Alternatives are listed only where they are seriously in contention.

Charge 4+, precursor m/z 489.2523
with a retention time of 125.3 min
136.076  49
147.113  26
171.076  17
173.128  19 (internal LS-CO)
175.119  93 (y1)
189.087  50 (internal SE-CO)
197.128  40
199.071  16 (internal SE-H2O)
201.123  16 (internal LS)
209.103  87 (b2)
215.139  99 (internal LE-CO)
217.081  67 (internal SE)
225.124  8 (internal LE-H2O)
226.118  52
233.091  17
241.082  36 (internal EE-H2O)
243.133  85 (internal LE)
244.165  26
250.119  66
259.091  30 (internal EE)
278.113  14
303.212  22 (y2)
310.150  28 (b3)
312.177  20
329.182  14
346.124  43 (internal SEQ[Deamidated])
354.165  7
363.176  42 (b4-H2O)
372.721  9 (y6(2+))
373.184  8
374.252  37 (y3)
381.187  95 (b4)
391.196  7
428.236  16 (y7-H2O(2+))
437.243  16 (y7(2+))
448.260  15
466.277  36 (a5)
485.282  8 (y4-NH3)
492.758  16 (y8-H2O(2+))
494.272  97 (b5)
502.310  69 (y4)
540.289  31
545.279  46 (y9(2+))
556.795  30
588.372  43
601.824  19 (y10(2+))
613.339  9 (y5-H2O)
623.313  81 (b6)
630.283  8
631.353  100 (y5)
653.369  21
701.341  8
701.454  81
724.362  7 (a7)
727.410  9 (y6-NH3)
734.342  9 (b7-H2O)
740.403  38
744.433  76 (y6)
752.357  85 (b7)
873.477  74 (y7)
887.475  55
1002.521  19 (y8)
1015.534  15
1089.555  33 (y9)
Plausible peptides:
1. HATALEELSEQ[Deamidated]LEQAKR (99%)
Molecular formula: C82H136N24O31
Calculated monoisotopic mass: 1952.9803 Da
Precursor mass error: -0.1 ppm
Matched intensity: 71%
Bond coverage: 15 of 16
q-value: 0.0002
Protein match: Myosin-10 (Myh10, Q61879)
Organism: Mus musculus
Precursor neutral mass: 1952.980 Da
Stretches of unproven order: H1-A2

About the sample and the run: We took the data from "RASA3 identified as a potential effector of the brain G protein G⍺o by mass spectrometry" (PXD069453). The sample under study is from Mus musculus. The protease used was trypsin. Acquisition was done on Q Exactive Plus.